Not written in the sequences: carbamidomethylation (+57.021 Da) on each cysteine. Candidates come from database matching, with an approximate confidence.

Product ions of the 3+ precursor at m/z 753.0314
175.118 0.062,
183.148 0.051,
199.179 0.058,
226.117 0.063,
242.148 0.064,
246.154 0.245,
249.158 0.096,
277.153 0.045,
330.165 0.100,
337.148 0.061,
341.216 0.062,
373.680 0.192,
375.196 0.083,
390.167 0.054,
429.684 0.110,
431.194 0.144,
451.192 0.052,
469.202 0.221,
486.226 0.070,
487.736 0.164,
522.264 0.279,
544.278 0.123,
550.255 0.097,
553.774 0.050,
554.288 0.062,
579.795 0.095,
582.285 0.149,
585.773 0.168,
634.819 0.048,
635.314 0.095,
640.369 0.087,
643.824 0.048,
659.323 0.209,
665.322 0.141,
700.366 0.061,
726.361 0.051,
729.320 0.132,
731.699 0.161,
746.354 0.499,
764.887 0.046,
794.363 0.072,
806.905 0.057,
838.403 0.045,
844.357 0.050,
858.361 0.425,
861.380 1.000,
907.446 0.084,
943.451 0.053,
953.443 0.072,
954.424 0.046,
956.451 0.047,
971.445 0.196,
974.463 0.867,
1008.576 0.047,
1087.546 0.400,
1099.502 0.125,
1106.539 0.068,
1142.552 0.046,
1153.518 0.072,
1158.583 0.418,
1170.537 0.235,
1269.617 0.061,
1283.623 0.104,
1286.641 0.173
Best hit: [-17.0265]-QNKDLM[+15.9949]ELQALIDSHFEAR 99%
Mods: cyclisation to pyroglutamate on the N-terminus and oxidation on M6
Cleavages seen: 15 of 18
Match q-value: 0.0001
Protein's organism: Mus musculus
Residues whose order the peaks leave open: Q1-D4
Identified fragments:
y1	175.118
internal LQ	242.148
y2	246.154
y5++	330.165
b3-NH3	337.148
y6++	373.680
y3	375.196
internal LM[+15.9949]E	390.167
b7++	429.684
y7++	431.194
b4-H2O	451.192
b4	469.202
b8++	486.226
y8++	487.736
y4	522.264
y9++	544.278
b9++	550.255
a5	554.288
y10++	579.795
b5	582.285
b10++	585.773
y11-H2O++	634.819
y11-NH3++	635.314
y11++	643.824
y5	659.323
b6-CH4SO	665.322
y12++	700.366
b6	729.320
precursor-CH4SO+++	731.699
y6	746.354
y13++	764.887
b7-CH4SO	794.363
y14++	838.403
y7-NH3	844.357
b7	858.361
y7	861.380
b8-CH4SO	907.446
y16-H2O++	943.451
b8-H2O	953.443
b8-NH3	954.424
y8-H2O	956.451
b8	971.445
y8	974.463
y9	1087.546
b9	1099.502
b10-CH4SO	1106.539
a10	1142.552
b10-NH3	1153.518
y10	1158.583
b10	1170.537
y11-NH3	1269.617
b11	1283.623
y11	1286.641

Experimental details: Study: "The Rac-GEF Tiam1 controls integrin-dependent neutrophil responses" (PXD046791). Derived from Mus musculus. Conditions of this sample: material: neutrophils; treatment: fMLP; bait GST-Rac1-G15A; extract: GST-Rac1-G15A pull-down, high-pH reversed-phase fractions. The proteins had been digested by trypsin. Instrument = Orbitrap Fusion Lumos; fragmentation = HCD.